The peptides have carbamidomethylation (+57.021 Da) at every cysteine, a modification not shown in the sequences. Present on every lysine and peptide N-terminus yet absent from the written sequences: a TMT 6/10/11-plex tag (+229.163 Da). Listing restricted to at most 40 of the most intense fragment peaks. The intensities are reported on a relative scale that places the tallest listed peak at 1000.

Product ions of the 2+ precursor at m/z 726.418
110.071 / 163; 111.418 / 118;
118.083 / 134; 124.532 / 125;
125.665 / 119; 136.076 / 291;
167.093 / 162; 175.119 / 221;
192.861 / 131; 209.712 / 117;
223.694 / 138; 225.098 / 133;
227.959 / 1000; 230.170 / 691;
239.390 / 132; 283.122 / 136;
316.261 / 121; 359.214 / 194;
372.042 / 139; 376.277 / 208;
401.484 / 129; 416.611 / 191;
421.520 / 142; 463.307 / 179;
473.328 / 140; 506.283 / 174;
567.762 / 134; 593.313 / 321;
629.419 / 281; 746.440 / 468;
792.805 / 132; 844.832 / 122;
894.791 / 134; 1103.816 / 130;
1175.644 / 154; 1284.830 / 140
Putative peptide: EFSIPWSK (confidence 99%)
Backbone bonds with an ion: 6 of 7
Residues whose order the peaks leave open: P5-W6
Annotated peaks:
110.071 / 163 = unassigned; 111.418 / 118 = unassigned;
118.083 / 134 = unassigned; 124.532 / 125 = unassigned;
125.665 / 119 = unassigned; 136.076 / 291 = unassigned;
167.093 / 162 = unassigned; 175.119 / 221 = unassigned;
192.861 / 131 = unassigned; 209.712 / 117 = unassigned;
223.694 / 138 = unassigned; 225.098 / 133 = unassigned;
227.959 / 1000 = unassigned; 230.170 / 691 = tag ion;
239.390 / 132 = unassigned; 283.122 / 136 = unassigned;
316.261 / 121 = unassigned; 359.214 / 194 = b1;
372.042 / 139 = unassigned; 376.277 / 208 = y1;
401.484 / 129 = unassigned; 416.611 / 191 = unassigned;
421.520 / 142 = unassigned; 463.307 / 179 = y2;
473.328 / 140 = unassigned; 506.283 / 174 = b2;
567.762 / 134 = unassigned; 593.313 / 321 = b3;
629.419 / 281 = unassigned; 746.440 / 468 = y4;
792.805 / 132 = unassigned; 844.832 / 122 = unassigned;
894.791 / 134 = unassigned; 1103.816 / 130 = unassigned;
1175.644 / 154 = unassigned; 1284.830 / 140 = unassigned

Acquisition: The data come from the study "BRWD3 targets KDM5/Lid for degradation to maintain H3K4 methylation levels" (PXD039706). Species: Drosophila melanogaster. Recorded for this sample: material: embryos; time: 18-24 h after egg laying; extract: anti-HA immunoprecipitation; mixed conditions: BRWD3-HA IP and Oregon-R control IP, 3 replicates each. Proteins were proteolysed with trypsin. Fragmentation was carried out by HCD, with Orbitrap Fusion as the instrument.